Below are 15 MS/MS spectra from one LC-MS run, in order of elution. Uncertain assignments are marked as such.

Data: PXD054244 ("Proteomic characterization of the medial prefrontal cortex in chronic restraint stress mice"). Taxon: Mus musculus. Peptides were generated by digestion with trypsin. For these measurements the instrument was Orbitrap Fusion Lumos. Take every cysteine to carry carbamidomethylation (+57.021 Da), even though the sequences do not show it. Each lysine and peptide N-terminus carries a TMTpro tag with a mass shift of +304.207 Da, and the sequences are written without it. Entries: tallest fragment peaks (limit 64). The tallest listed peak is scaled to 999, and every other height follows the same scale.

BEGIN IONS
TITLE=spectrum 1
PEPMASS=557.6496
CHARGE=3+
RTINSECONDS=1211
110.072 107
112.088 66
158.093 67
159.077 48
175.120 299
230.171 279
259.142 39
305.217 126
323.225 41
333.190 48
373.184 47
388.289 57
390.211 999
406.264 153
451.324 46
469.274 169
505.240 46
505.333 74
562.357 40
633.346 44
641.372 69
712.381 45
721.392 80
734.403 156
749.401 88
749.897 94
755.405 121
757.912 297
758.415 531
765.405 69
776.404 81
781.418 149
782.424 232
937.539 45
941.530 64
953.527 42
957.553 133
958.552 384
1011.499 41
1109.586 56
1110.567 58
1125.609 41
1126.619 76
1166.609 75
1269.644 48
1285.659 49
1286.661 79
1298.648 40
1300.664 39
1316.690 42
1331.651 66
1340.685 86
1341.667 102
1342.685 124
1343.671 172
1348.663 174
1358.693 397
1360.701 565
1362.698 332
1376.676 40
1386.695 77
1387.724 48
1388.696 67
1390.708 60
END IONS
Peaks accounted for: 175.120 [y(1) +R] | 505.240 [y(4) +SNE] | 937.539 [y(5) +K] | 469.274 [y(5)²⁺] | 1166.609 [y(7) +ND] | 505.333 [b(2) +VT] | 734.403 [b(4) +ND] | 158.093 [y(1)-NH3] | 112.088 [imm. R-NH3] | 305.217 [intact tag]
Sequence: VTNDKSNER - likely, 80%; alternatively TVNDKSNER - long shot, 10%
The order of two neighbouring residues is in doubt.
Precursor neutral mass: 1669.927 Da

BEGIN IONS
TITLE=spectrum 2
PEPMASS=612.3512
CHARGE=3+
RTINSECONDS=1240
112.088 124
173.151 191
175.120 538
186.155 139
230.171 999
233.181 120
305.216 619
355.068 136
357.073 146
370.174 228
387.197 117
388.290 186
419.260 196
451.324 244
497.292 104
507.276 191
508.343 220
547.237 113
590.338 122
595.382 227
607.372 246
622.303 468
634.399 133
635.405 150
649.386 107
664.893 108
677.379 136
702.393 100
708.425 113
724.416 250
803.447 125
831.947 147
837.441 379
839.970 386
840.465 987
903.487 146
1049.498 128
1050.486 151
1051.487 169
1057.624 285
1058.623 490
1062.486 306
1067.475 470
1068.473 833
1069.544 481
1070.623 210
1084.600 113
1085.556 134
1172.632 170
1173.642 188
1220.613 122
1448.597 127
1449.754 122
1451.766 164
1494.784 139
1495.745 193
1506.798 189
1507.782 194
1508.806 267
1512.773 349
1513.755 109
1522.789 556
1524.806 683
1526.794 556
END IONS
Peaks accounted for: 451.324 [y(1) +K] | 508.343 [y(2) +G] | 595.382 [y(3) +S] | 724.416 [y(4) +E] | 607.372 [y(6)²⁺ +GK] | 664.893 [y(7)²⁺ +D] | 507.276 [b(2) +SD] | 622.303 [b(3) +D] | 305.216 [intact tag]
Sequence: SDDGKESGK - very likely, 90%
Share of listed intensity explained: 15%; Bonds covered: 6 of 8; Taxon: Mus musculus; Precursor neutral mass: 1834.032 Da

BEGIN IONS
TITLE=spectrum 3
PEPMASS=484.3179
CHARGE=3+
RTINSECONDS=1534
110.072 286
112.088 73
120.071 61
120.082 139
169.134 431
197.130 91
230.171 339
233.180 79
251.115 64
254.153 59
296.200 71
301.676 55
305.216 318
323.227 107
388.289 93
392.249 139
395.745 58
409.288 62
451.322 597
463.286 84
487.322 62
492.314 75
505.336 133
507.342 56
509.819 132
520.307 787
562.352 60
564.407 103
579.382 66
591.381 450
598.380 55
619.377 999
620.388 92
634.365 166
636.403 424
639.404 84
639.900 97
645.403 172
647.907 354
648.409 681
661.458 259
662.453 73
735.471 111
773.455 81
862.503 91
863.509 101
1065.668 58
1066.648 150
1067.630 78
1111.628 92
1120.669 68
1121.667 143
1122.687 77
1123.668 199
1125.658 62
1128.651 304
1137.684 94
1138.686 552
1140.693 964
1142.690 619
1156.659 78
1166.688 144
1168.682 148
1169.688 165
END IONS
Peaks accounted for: 451.322 [y(1) +K] | 564.407 [y(2) +L] | 661.458 [y(3) +P] | 409.288 [y(4)²⁺ +R] | 392.249 [b(1) +S] | 505.336 [b(2) +I] | 634.365 [b(3) +E] | 395.745 [b(4)²⁺ +R] | 487.322 [b(2)-H2O] | 773.455 [b(4)-NH3] | 112.088 [imm. R-NH3] | 305.216 [intact tag]
Sequence: SIERPLK - very likely, 90%
Share of listed intensity explained: 16%; Bonds covered: 6 of 6; Precursor neutral mass: 1449.932 Da

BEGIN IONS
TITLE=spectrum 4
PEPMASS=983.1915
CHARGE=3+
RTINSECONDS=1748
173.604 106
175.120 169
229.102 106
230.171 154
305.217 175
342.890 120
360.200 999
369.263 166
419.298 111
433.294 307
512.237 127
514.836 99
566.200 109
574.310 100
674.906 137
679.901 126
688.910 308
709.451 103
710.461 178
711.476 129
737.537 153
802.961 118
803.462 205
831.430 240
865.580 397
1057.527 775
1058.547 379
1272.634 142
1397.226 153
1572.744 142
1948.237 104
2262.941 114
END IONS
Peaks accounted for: 175.120 [y(1) +R] | 360.200 [y(3) +GQ] | 831.430 [y(8)] | 1057.527 [y(10) +PE] | 1272.634 [y(12) +SQ] | 369.263 [b(1)²⁺ +K] | 865.580 [b(2) +Q] | 433.294 [b(2)²⁺] | 688.910 [b(7)²⁺] | 802.961 [b(9)²⁺ +PM] | 679.901 [b(7)-H2O²⁺] | 229.102 [internal-PM] | 512.237 [internal-PPTSE] | 305.217 [intact tag] | 803.462 [b(9)²⁺+i]
Sequence: KQPPTSEPMASQPEGSLVDGQR - very likely, 90%
Share of listed intensity explained: 65%; Bonds covered: 9 of 21; Taxon: Mus musculus; Precursor neutral mass: 2946.553 Da

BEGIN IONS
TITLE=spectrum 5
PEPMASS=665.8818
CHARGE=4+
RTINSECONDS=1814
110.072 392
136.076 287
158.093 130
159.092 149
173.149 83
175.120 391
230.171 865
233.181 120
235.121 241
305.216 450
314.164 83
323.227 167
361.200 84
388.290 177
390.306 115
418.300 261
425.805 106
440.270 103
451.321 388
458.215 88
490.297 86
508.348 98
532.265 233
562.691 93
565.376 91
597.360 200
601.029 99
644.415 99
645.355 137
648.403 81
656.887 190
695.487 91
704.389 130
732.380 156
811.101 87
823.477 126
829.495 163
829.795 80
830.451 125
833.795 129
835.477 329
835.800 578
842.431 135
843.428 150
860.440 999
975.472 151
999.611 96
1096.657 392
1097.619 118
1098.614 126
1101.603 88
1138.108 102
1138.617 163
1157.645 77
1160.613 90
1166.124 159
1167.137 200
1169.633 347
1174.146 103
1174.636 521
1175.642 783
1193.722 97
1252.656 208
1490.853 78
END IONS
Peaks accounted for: 175.120 [y(1) +R] | 361.200 [y(2) +W] | 532.265 [y(4) +GN] | 645.355 [y(5) +L] | 732.380 [y(6) +S] | 860.440 [y(7) +Q] | 975.472 [y(8) +D] | 704.389 [y(9)²⁺ +K] | 418.300 [b(1) +L] | 425.805 [b(2)²⁺ +K] | 562.691 [b(7)³⁺] | 601.029 [b(8)³⁺ +D] | 158.093 [y(1)-NH3] | 458.215 [y(3)-NH3] | 842.431 [y(7)-H2O] | 390.306 [a(1)] | 159.092 [imm. W] | 305.216 [intact tag]
Sequence: LKNSSDKDQSLGNWR - near certain, 99%
Share of listed intensity explained: 29%; Bonds covered: 10 of 14; Taxon: Mus musculus; Precursor neutral mass: 2659.498 Da

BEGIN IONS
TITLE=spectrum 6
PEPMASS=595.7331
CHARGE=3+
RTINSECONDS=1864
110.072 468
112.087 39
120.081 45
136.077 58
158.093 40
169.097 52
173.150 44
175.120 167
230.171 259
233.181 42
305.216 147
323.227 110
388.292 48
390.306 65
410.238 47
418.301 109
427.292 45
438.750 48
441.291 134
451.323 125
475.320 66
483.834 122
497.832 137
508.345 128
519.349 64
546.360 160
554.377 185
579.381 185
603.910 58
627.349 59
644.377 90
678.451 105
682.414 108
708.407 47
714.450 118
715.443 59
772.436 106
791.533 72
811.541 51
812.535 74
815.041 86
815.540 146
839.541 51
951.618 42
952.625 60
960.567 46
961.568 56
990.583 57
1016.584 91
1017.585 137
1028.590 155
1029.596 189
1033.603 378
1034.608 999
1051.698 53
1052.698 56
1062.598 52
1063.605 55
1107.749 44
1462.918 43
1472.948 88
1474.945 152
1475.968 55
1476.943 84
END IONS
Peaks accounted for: 451.323 [y(1) +K] | 508.345 [y(2) +G] | 579.381 [y(3) +A] | 678.451 [y(4) +V] | 791.533 [y(5) +L] | 441.291 [b(3)²⁺ +KGS] | 497.832 [b(4)²⁺ +I] | 1107.749 [b(5) +L] | 554.377 [b(5)²⁺] | 603.910 [b(6)²⁺ +V] | 305.216 [intact tag]
Sequence: KGSILVAGK - near certain, 99%
Share of listed intensity explained: 18%; Bonds covered: 6 of 8; Taxon: Mus musculus; Precursor neutral mass: 1784.177 Da
Another precursor seems to contribute: LGAPALTSR (2+), giving 175.120 [y(1)] | 475.320 [b(2)] | 546.360 [b(3)] | 644.377 [y(6)] | 714.450 [b(5)] | 772.436 [y(8)]

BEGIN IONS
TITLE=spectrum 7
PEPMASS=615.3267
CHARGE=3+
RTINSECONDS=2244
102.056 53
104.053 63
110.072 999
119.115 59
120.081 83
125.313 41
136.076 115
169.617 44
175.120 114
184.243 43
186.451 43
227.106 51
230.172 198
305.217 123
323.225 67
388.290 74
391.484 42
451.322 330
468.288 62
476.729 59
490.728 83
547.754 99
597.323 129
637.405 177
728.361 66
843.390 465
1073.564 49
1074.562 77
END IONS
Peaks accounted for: 451.322 [y(1) +K] | 637.405 [y(2) +W] | 597.323 [b(2) +YE] | 728.361 [b(3) +M] | 843.390 [b(4) +D] | 490.728 [b(5)²⁺ +H] | 547.754 [b(6)²⁺ +N] | 102.056 [imm. E] | 104.053 [imm. M] | 110.072 [imm. H] | 136.076 [imm. Y] | 305.217 [intact tag]
Sequence: YEMDHNIWK - near certain, 99%
Share of listed intensity explained: 71%; Bonds covered: 7 of 8; Taxon: Mus musculus; Precursor neutral mass: 1842.958 Da

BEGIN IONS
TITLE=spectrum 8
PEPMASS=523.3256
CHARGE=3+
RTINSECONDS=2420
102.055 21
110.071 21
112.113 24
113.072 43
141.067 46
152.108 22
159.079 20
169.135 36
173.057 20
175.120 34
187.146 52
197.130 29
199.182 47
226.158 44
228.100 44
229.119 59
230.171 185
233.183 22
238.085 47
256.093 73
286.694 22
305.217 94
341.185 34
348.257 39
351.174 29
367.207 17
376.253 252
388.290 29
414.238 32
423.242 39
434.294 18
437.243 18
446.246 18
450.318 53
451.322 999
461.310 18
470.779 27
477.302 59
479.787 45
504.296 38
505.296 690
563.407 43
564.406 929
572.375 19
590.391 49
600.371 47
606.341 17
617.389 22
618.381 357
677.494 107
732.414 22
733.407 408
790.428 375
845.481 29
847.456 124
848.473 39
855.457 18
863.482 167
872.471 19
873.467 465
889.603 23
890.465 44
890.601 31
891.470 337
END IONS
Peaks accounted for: 451.322 [y(1) +K] | 564.406 [y(2) +L] | 677.494 [y(3) +I] | 376.253 [b(1) +A] | 505.296 [b(2) +E] | 618.381 [b(3) +L] | 733.407 [b(4) +D] | 790.428 [b(5) +G] | 891.470 [b(6) +T] | 434.294 [y(1)-NH3] | 600.371 [b(3)-H2O] | 873.467 [b(6)-H2O] | 348.257 [a(1)] | 477.302 [a(2)] | 590.391 [a(3)] | 863.482 [a(6)] | 141.067 [internal-GT-H2O] | 159.079 [internal-GT] | 173.057 [internal-DG] | 229.119 [internal-LD] | 102.055 [imm. E] | 305.217 [intact tag]
Sequence: AELDGTILK - near certain, 99%
Share of listed intensity explained: 78%; Bonds covered: 8 of 8; Taxon: Mus musculus; Precursor neutral mass: 1566.955 Da

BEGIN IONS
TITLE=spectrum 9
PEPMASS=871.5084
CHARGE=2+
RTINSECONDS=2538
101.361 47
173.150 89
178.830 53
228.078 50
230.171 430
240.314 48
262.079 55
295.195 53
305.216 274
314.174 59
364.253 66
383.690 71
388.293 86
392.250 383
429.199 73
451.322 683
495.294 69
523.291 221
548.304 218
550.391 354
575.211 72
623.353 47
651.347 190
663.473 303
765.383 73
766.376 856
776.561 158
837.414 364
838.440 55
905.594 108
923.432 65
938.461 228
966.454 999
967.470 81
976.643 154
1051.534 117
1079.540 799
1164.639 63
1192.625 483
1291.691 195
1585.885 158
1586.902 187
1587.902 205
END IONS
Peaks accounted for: 451.322 [y(1) +K] | 550.391 [y(2) +V] | 663.473 [y(3) +L] | 776.561 [y(4) +L] | 905.594 [y(5) +E] | 976.643 [y(6) +A] | 392.250 [b(1) +S] | 523.291 [b(2) +M] | 651.347 [b(3) +Q] | 766.376 [b(4) +D] | 837.414 [b(5) +A] | 966.454 [b(6) +E] | 1079.540 [b(7) +L] | 1192.625 [b(8) +L] | 1291.691 [b(9) +V] | 364.253 [a(1)] | 495.294 [a(2)] | 623.353 [a(3)] | 938.461 [a(6)] | 314.174 [internal-AEL] | 429.199 [internal-DAEL] | 305.216 [intact tag]
Sequence: SMQDAELLVK - near certain, 99%
Share of listed intensity explained: 76%; Bonds covered: 9 of 9; Taxon: Mus musculus; Precursor neutral mass: 1741.002 Da

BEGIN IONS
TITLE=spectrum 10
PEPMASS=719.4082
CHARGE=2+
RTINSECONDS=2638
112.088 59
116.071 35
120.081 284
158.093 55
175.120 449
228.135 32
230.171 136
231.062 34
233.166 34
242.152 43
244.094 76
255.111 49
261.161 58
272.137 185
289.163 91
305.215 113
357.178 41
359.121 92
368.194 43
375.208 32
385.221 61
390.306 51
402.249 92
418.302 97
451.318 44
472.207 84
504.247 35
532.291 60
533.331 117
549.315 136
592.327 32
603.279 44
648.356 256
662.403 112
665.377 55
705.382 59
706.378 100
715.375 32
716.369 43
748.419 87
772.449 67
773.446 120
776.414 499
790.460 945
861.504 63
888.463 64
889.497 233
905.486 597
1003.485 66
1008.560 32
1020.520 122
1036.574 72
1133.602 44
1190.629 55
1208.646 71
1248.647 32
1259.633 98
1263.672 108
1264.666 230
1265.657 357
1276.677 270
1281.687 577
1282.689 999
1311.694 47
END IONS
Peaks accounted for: 175.120 [y(1) +R] | 289.163 [y(2) +N] | 402.249 [y(3) +L] | 549.315 [y(4) +F] | 662.403 [y(5) +I] | 790.460 [y(6) +Q] | 905.486 [y(7) +D] | 1020.520 [y(8) +D] | 418.302 [b(1) +L] | 533.331 [b(2) +D] | 648.356 [b(3) +D] | 776.414 [b(4) +Q] | 889.497 [b(5) +I] | 1036.574 [b(6) +F] | 158.093 [y(1)-NH3] | 272.137 [y(2)-NH3] | 385.221 [y(3)-NH3] | 532.291 [y(4)-NH3] | 888.463 [y(7)-NH3] | 1003.485 [y(8)-NH3] | 390.306 [a(1)] | 748.419 [a(4)] | 861.504 [a(5)] | 228.135 [internal-LN] | 231.062 [internal-DD] | 233.166 [internal-IF-CO] | 242.152 [internal-QI] | 244.094 [internal-DQ] | 261.161 [internal-IF] | 357.178 [internal-DQI] | 359.121 [internal-DDQ] | 472.207 [internal-DDQI] | 504.247 [internal-DQIF] | 112.088 [imm. R-NH3] | 120.081 [imm. F] | 305.215 [intact tag]
Sequence: LDDQIFLNR - near certain, 99%
Share of listed intensity explained: 59%; Bonds covered: 8 of 8; Taxon: Mus musculus; Precursor neutral mass: 1436.802 Da

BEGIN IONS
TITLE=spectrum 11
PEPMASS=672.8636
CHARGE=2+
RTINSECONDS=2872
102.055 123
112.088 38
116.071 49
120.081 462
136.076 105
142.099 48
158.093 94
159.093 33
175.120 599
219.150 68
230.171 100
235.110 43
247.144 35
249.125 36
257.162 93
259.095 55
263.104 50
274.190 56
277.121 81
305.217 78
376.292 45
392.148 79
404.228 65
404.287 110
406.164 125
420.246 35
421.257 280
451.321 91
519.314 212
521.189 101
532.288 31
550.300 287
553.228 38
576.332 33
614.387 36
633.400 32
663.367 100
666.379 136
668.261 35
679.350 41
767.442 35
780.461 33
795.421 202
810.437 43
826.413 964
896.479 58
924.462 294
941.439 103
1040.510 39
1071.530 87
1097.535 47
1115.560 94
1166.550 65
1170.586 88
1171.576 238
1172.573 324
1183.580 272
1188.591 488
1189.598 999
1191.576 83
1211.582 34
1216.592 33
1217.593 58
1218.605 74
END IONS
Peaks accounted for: 175.120 [y(1) +R] | 274.190 [y(2) +V] | 421.257 [y(3) +F] | 550.300 [y(4) +E] | 679.350 [y(5) +E] | 826.413 [y(6) +F] | 941.439 [y(7) +D] | 404.287 [b(1) +V] | 519.314 [b(2) +D] | 666.379 [b(3) +F] | 795.421 [b(4) +E] | 924.462 [b(5) +E] | 1071.530 [b(6) +F] | 1170.586 [b(7) +V] | 158.093 [y(1)-NH3] | 257.162 [y(2)-NH3] | 404.228 [y(3)-NH3] | 532.288 [y(4)-H2O] | 376.292 [a(1)] | 219.150 [internal-FV-CO] | 235.110 [internal-DF-CO] | 247.144 [internal-FV] | 249.125 [internal-FE-CO] | 259.095 [internal-EE] | 263.104 [internal-DF] | 277.121 [internal-FE] | 392.148 [internal-DFE] | 406.164 [internal-FEE] | 521.189 [internal-DFEE] | 553.228 [internal-FEEF] | 102.055 [imm. E] | 112.088 [imm. R-NH3] | 120.081 [imm. F] | 305.217 [intact tag]
Sequence: VDFEEFVR - near certain, 99%
Share of listed intensity explained: 58%; Bonds covered: 7 of 7; Precursor neutral mass: 1343.713 Da

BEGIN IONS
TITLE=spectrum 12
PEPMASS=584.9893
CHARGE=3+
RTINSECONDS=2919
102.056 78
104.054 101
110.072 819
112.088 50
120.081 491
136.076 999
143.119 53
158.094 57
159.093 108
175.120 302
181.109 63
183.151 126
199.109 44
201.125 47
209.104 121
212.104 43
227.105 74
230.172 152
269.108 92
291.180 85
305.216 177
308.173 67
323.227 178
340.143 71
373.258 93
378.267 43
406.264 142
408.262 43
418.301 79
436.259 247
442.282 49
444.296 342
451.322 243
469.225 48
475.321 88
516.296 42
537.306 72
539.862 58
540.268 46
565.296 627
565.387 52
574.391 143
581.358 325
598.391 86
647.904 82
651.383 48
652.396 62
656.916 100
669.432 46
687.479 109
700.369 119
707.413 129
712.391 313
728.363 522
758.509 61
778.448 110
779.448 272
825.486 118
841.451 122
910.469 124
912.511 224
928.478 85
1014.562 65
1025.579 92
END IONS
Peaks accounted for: 175.120 [y(1) +R] | 373.258 [y(3) +VV] | 444.296 [y(4) +A] | 581.358 [y(5) +H] | 291.180 [y(5)²⁺] | 712.391 [y(6) +M] | 825.486 [y(7) +L] | 912.511 [y(8) +S] | 1025.579 [y(9) +L] | 436.259 [b(1) +M] | 565.296 [b(2) +E] | 728.363 [b(3) +Y] | 841.451 [b(4) +L] | 928.478 [b(5) +S] | 158.094 [y(1)-NH3] | 910.469 [b(5)-H2O] | 408.262 [a(1)] | 537.306 [a(2)] | 700.369 [a(3)] | 181.109 [internal-HA-CO] | 201.125 [internal-LS] | 209.104 [internal-HA] | 269.108 [internal-MH] | 308.173 [internal-HAV] | 340.143 [internal-MHA] | 469.225 [internal-SLMH] | 102.056 [imm. E] | 104.054 [imm. M] | 110.072 [imm. H] | 112.088 [imm. R-NH3] | 136.076 [imm. Y] | 305.216 [intact tag]
Sequence: MEYLSLMHAVVR - near certain, 99%
Share of listed intensity explained: 66%; Bonds covered: 10 of 11; Taxon: Mus musculus; Precursor neutral mass: 1751.946 Da

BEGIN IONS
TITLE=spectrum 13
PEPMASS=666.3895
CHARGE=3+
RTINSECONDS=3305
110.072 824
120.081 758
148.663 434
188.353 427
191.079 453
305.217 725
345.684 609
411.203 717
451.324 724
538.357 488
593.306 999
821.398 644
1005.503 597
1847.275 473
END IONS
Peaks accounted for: 451.324 [y(1) +K] | 538.357 [y(2) +S] | 593.306 [b(3) +AGC] | 821.398 [b(5) +PM] | 1005.503 [b(7) +LA] | 305.217 [intact tag]
Sequence: AGCPMLALEVLSK - very likely, 90%
Share of listed intensity explained: 47%; Bonds covered: 5 of 12; Taxon: Mus musculus; Precursor neutral mass: 1996.147 Da

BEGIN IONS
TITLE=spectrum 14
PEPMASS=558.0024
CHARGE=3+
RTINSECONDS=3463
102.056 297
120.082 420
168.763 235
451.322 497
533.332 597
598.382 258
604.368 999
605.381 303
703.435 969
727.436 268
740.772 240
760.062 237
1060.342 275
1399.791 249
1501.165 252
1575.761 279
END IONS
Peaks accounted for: 451.322 [y(1) +K] | 598.382 [y(2) +F] | 727.436 [y(3) +E] | 533.332 [b(2) +LD] | 604.368 [b(3) +A] | 703.435 [b(4) +V] | 102.056 [imm. E] | 120.082 [imm. F]
Sequence: LDAVLEEFK - near certain, 99%
Share of listed intensity explained: 68%; Bonds covered: 6 of 8; Taxon: Mus musculus; Precursor neutral mass: 1670.985 Da

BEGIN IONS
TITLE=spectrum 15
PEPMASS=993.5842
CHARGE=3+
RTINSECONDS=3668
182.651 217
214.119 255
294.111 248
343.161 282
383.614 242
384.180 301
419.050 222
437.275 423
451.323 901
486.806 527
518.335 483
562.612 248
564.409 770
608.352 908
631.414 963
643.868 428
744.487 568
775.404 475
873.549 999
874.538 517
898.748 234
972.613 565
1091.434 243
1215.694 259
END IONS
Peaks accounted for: 451.323 [y(1) +K] | 564.409 [y(2) +I] | 518.335 [b(2) +NV] | 631.414 [b(3) +I] | 744.487 [b(4) +L] | 873.549 [b(5) +E] | 972.613 [b(6) +V] | 1215.694 [b(8) +NE] | 214.119 [internal-VN] | 343.161 [internal-EVN]
Sequence: NVILEVNEAVLTESMIQNLIK - very likely, 90%
Share of listed intensity explained: 54%; Bonds covered: 8 of 20; Taxon: Mus musculus; Precursor neutral mass: 2977.731 Da